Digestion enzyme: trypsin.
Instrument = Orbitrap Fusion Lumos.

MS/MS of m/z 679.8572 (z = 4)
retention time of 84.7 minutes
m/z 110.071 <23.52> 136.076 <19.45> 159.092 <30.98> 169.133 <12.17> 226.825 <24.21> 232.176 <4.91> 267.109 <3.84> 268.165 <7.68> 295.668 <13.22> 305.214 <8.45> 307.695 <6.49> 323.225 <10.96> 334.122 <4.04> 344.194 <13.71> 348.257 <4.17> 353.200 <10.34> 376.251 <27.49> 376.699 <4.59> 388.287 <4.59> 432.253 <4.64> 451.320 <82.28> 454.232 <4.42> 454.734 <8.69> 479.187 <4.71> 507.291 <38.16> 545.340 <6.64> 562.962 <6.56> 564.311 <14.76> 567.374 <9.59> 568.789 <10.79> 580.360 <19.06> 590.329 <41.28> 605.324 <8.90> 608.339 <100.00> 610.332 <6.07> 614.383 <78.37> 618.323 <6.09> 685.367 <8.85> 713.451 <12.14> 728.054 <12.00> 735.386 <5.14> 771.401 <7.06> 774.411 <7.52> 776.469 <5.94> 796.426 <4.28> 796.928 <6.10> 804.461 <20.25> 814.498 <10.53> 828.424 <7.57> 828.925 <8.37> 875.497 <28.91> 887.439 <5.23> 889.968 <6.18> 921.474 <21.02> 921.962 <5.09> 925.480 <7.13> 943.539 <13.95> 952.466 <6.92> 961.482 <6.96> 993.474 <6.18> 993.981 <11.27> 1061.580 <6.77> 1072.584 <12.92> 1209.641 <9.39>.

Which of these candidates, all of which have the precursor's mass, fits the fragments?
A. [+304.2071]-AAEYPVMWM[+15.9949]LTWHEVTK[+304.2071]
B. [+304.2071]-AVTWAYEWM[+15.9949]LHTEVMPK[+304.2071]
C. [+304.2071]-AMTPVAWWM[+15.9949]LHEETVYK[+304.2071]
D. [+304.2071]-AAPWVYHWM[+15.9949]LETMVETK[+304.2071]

Option C, [+304.2071]-AMTPVAWWM[+15.9949]LHEETVYK[+304.2071]. Number of matched b and y ions: 2 for A, 3 for B, 18 for C and 2 for D.

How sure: almost certain
Peak labels: 608.34 b3, 451.32 y1, 614.38 y2, 590.33 b3-H2O, 507.29 b2, 159.09 W immonium, 875.50 b6, 376.25 b1, 110.07 H immonium, 804.46 b5, 136.08 Y immonium, 943.54 y5, 1072.58 y6, 713.45 y3, 993.98 b14-H2O²⁺+i, 814.50 y4, 1209.64 y7, 605.32 y7²⁺, 305.21 tag ion, 828.93 y10²⁺+i, 268.17 internal PVA, 828.42 y10²⁺, 1061.58 b7, 307.70 y2²⁺, 993.47 b14-H2O²⁺, 796.93 y10-CH4SO²⁺+i, 776.47 a5, 887.44 b12²⁺, 735.39 y9²⁺, 796.43 y10-CH4SO²⁺, 348.26 a1, 334.12 internal WM[+15.9949], 267.11 internal HE